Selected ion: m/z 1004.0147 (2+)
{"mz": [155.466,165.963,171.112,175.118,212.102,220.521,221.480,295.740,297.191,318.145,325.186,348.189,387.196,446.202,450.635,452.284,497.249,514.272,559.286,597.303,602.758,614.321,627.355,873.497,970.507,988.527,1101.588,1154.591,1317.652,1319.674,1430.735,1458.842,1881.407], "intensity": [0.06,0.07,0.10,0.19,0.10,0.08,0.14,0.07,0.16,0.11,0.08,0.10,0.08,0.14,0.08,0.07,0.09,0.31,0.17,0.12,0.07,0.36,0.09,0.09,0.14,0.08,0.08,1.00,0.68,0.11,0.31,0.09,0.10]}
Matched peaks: 1154.591 = y10 | 1317.652 = y11 | 614.321 = y5 | 1430.735 = y12 | 175.118 = y1 | 559.286 = b6-H2O | 970.507 = y8 | 348.189 = SFI internal | 171.112 = b2 | 212.102 = PN internal | 325.186 = b4-H2O
Rank 1: IGATSFIYPSGWLPNVER (prob. 90%)
Calculated mass: 2006.0262 Da
Matched intensity: 59%
Bonds covered: 7 of 17
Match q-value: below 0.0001
Protein: Putative Xylose isomerase domain protein TIM barrel (NITMOv2_1605, A0A0K2GAY9)
Protein's organism: Nitrospira moscoviensis

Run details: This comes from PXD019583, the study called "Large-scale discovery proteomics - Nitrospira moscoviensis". Sample source (organism): Nitrospira moscoviensis. Sample conditions: run type: fraction series; strain: M-1; genome: NZ_CP011801.1; material: cells; medium: NOB mineral salts medium with nitrite; setting: membrane bioreactor, steady state; extract: soluble protein fraction, high pH reversed-phase fractionated; fraction: high pH fraction 8. Digestion enzyme: trypsin. Instrument of acquisition: Q Exactive.